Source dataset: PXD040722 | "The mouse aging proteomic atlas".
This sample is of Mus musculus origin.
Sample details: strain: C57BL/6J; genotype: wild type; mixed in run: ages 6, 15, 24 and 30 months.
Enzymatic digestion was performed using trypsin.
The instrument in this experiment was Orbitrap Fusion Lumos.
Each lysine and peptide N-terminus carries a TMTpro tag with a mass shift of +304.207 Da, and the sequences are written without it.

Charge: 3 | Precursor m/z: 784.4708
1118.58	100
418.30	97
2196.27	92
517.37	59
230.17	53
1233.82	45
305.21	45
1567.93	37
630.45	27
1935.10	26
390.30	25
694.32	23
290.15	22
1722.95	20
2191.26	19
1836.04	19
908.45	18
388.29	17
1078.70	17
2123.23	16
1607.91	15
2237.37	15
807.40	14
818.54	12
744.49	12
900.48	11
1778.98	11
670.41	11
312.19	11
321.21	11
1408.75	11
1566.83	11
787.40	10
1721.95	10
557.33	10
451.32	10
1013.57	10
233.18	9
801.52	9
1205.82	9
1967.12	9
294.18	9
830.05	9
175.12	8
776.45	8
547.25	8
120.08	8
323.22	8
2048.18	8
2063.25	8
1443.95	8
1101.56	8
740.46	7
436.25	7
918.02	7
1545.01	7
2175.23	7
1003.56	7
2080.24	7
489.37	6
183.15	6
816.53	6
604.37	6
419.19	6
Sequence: LVINGKPITIFQERD
Reliability: 0.99
Competing matches: none found
Modified residues: only the fixed ones; Elemental formula: C95[13C]14H181N23[15N]4O29; Cleavages seen: 12 of 14; Measured neutral mass: 2350.391 Da; Peptide ends: one end was not made by the enzyme; Order not fixed by the main ion series: P7-I8, R14-D15
Peak identities: {"F immonium": 120.08, "y2": 290.15, "int. PIT-H2O": 294.18, "tag ion": 305.21, "int. PIT": 312.19, "a1": 390.30, "b1": 418.30, "y3": 419.19, "a2": 489.37, "b2": 517.37, "y4": 547.25, "int. NGK": 604.37, "b3": 630.45, "y5": 694.32, "b4": 744.49, "b5": 801.52, "y6": 807.40, "y7": 908.45, "y13++": 918.02, "y9-NH3": 1101.56, "y9": 1118.58, "a6": 1205.82, "b6": 1233.82, "b8": 1443.95, "b9": 1545.01, "y11": 1607.91, "y12": 1721.95, "y12 13C": 1722.95}